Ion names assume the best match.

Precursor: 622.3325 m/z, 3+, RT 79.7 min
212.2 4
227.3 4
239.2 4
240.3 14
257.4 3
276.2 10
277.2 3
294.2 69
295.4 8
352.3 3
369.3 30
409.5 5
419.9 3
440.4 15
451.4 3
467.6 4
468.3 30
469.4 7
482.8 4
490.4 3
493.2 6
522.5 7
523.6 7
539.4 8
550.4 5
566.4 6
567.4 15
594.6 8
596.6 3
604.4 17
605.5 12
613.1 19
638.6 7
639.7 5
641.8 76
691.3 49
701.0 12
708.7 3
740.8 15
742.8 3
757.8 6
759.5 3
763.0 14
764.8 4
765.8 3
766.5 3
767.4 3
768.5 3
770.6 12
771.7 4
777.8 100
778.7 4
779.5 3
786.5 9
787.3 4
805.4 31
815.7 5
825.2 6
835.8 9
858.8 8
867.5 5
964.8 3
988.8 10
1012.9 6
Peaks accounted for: 240.3 -> b2-NH3, 257.4 -> b2, 294.2 -> y2, 369.3 -> b3-NH3, 409.5 -> y3, 468.3 -> b4-NH3, 469.4 -> b4-NH3 isotope, 522.5 -> y4, 539.4 -> y9(2+), 567.4 -> b5-NH3, 613.1 -> y10(2+), 641.8 -> y11(2+), 691.3 -> y12(2+), 740.8 -> y13(2+), 764.8 -> y6, 770.6 -> b7-H2O, 777.8 -> b14-H2O(2+), 786.5 -> b14(2+), 835.8 -> y7, 964.8 -> y8
Possible peptides:
1. QQEVVGFLEANKIDFK 99%
Elemental formula: C85H133N21O26
Precursor error: +1.4 ppm
Backbone bonds with an ion: 12 of 15
Source protein: SH3 domain-binding glutamic acid-rich protein (Sh3bgr, Q9WUZ7)
Species: Mus musculus
Measured neutral mass: 1863.976 Da
Order not shown by the fragments: N11-K12, F15-K16

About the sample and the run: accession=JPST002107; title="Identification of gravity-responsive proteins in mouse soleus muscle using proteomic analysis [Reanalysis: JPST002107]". organism=Mus musculus. Recorded for this sample: strain: C57BL/6J; material: soleus muscle; treatment: spaceflight. Protease used: trypsin. Mass spectrometer used: LTQ Orbitrap Elite. The fragment scans are low resolution (about ±0.5 m/z).